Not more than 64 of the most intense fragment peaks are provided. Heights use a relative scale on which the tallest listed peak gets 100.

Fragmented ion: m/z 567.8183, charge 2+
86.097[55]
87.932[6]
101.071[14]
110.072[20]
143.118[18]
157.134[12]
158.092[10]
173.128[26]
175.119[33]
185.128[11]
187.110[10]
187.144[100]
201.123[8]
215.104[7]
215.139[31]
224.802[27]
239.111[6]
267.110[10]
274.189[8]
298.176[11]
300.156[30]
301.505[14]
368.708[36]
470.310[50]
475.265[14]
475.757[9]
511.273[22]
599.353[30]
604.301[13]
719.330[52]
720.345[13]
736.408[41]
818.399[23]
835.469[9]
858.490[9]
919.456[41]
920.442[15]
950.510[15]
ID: IADVHEPVVR (secure, 99%)
Mods: none | Formula: C50H83N15O15 | Monoisotopic mass: 1133.6193 Da | Precursor error: +2.4 ppm | Share of listed intensity explained: 49% | Bonds covered: 8 of 9 | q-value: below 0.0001 | Protein: Elongation factor 4 (lepA, A0ABY6I518) | Protein positions: 414-423 | Taxon: Streptomyces peucetius | Residues the ladder does not order: P7-V8
Fragment ions:
86.097[55] immonium L/I
87.932[6] n/a
101.071[14] n/a
110.072[20] immonium H
143.118[18] n/a
157.134[12] a2
158.092[10] y1-NH3
173.128[26] n/a
175.119[33] y1
185.128[11] b2
187.110[10] DV-CO internal
187.144[100] n/a
201.123[8] n/a
215.104[7] DV internal
215.139[31] n/a
224.802[27] n/a
239.111[6] n/a
267.110[10] HE internal
274.189[8] y2
298.176[11] n/a
300.156[30] b3
301.505[14] n/a
368.708[36] y6++
470.310[50] y4
475.265[14] n/a
475.757[9] y8++
511.273[22] y9++
599.353[30] y5
604.301[13] n/a
719.330[52] n/a
720.345[13] n/a
736.408[41] y6
818.399[23] n/a
835.469[9] y7
858.490[9] n/a
919.456[41] n/a
920.442[15] n/a
950.510[15] y8

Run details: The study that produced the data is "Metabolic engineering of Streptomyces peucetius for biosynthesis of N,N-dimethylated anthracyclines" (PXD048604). The sample was prepared from Streptomyces peucetius subsp. caesius. The proteins underwent trypsin digestion. The peptide ions were fragmented by HCD; the mass spectrometer was Q Exactive HF.